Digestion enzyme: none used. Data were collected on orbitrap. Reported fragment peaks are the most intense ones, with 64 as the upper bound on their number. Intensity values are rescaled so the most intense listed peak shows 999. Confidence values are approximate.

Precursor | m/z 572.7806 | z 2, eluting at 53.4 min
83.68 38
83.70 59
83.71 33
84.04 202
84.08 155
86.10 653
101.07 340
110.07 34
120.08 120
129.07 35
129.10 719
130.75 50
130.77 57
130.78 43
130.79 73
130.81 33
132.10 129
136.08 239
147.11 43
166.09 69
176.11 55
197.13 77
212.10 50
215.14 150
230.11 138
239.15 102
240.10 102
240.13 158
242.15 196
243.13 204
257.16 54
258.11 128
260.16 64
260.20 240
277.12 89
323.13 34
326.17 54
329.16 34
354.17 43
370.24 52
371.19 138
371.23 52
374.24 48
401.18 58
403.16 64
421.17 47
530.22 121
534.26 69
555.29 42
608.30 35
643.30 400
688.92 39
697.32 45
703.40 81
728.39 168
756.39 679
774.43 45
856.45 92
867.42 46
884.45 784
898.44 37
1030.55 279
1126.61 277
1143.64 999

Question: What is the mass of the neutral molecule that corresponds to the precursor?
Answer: 1143.547 Da, i.e. (m/z − 1.00728) × 2.

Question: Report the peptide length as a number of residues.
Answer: Length: 9 residues.

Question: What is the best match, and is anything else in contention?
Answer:
* IEQYYSTQI, 99%

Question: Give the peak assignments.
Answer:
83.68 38 none
83.70 59 none
83.71 33 none
84.04 202 immonium E-H2O
84.08 155 none
86.10 653 immonium L/I
101.07 340 immonium Q
110.07 34 none
120.08 120 none
129.07 35 none
129.10 719 none
130.75 50 none
130.77 57 none
130.78 43 none
130.79 73 none
130.81 33 none
132.10 129 y1
136.08 239 immonium Y
147.11 43 none
166.09 69 none
176.11 55 none
197.13 77 none
212.10 50 none
215.14 150 a2
230.11 138 none
239.15 102 none
240.10 102 none
240.13 158 none
242.15 196 y2-H2O
243.13 204 b2
257.16 54 none
258.11 128 none
260.16 64 y2
260.20 240 none
277.12 89 none
323.13 34 none
326.17 54 none
329.16 34 none
354.17 43 b3-NH3
370.24 52 none
371.19 138 b3
371.23 52 none
374.24 48 none
401.18 58 none
403.16 64 none
421.17 47 none
530.22 121 none
534.26 69 b4
555.29 42 none
608.30 35 none
643.30 400 none
688.92 39 none
697.32 45 b5
703.40 81 none
728.39 168 none
756.39 679 none
774.43 45 none
856.45 92 none
867.42 46 none
884.45 784 none
898.44 37 none
1030.55 279 none
1126.61 277 none
1143.64 999 none

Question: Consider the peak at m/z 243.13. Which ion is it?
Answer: Peak m/z 243.13 -> b2: the first 2 residues (IE), charge 1+.

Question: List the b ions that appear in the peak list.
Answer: b2, b3, b4 and b5.